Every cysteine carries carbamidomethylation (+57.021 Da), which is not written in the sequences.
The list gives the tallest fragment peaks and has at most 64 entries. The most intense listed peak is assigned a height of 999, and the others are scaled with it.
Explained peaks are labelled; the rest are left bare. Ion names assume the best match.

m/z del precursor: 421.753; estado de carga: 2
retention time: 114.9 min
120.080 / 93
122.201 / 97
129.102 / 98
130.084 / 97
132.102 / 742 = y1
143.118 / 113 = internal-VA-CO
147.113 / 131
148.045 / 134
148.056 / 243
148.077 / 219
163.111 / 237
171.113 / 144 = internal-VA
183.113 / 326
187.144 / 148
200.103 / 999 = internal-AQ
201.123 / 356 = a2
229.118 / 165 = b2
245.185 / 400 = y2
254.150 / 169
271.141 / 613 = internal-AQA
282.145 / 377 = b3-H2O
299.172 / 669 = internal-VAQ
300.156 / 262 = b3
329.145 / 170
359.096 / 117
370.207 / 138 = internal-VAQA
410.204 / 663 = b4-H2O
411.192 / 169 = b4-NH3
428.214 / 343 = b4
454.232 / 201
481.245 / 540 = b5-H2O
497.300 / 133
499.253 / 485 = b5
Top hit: EVAQAVLL
Estimated probability: 99%
PTMs: none
Molecular formula: C38H67N9O12
Intensity explained: 73%
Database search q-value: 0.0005
Source protein: Serine palmitoyltransferase 1 (SPTLC1, O15269)
Position in protein: 466-473
Species: Homo sapiens
Precursor neutral mass: 841.491 Da
Order taken from the database: E1-V2

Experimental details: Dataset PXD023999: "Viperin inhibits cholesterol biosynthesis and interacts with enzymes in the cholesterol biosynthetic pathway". Species sampled: Homo sapiens. Recorded for this sample: strain: HEK293T; material: cells; genotype: 3x-FLAG-viperin overexpression; treatment: anti-FLAG pull-down; extract: anti-FLAG immunoprecipitation. enzyme=trypsin. Tandem mass spectra were obtained on Orbitrap Fusion by means of HCD fragmentation.